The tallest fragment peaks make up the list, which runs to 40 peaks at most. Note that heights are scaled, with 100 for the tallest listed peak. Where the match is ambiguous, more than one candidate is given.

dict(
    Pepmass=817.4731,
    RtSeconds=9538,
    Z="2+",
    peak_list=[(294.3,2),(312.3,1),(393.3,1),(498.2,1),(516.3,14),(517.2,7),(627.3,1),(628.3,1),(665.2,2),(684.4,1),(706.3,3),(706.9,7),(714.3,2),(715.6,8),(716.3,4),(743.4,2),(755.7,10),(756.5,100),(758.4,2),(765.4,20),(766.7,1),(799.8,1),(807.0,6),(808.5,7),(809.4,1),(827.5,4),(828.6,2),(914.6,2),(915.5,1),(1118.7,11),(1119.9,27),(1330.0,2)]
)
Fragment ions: 516.3 -> y(5) | 627.3 -> b(4) | 808.5 -> p-H2O^2 | 827.5 -> b(6) | 828.6 -> b(6) 13C | 914.6 -> b(7) | 1118.7 -> b(9)
Call: [+229.1629]-IGQVSISGFPLTVS
Match probability: 90%
PTMs: a TMT 6/10/11-plex tag on the N-terminus
Chemical formula: C72[13C]4H125N16[15N]O22
Calculated mass: 1632.9290 Da
Mass error: +1.6 ppm
Matched intensity: 16%
Protein: Dolichyl-diphosphooligosaccharide--protein glycosyltransferase 48 kDa subunit (PAPYR_4005, A0ABQ8UM99)
Position in protein: 156-169
Species: Paratrimastix pyriformis
Precursor neutral mass: 1632.932 Da
Residues the ladder does not order: I1-V4, S5-I6, G8-F9, P10-S14

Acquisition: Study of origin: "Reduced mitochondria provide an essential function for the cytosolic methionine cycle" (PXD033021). Origin (species): Paratrimastix pyriformis. Sample details: material: cells; tmt channels: differential centrifugation subcellular fractions (LOPIT). The peptides result from digestion with trypsin. Acquisition: CID on Orbitrap Fusion. Low-resolution MS/MS; allow 0.5 m/z on fragment masses.